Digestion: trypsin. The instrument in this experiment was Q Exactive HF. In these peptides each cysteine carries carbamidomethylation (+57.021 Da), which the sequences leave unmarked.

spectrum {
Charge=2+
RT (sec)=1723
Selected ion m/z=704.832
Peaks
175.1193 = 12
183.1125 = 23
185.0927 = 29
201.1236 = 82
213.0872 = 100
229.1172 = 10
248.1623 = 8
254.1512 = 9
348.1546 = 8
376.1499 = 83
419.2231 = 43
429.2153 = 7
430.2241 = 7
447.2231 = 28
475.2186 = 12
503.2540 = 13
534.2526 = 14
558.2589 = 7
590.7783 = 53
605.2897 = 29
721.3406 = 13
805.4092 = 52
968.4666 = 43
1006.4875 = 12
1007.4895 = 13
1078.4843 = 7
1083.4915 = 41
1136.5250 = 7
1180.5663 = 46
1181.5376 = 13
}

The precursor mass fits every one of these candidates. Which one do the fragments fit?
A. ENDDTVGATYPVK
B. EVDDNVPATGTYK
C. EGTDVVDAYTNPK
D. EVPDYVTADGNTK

EVPDYVTADGNTK, option D.

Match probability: 99%
Peak identities:
| m/z | ion |
|---|---|
| 213.0872 | int PD |
| 376.1499 | int PDY |
| 201.1236 | a2 |
| 590.7783 | y11^2 |
| 805.4092 | y8 |
| 1180.5663 | y11 |
| 419.2231 | y4 |
| 968.4666 | y9 |
| 1083.4915 | y10 |
| 185.0927 | int PD-CO |
| 605.2897 | y6 |
| 534.2526 | y5 |
| 475.2186 | int VPDY |
| 229.1172 | b2 |
| 248.1623 | y2 |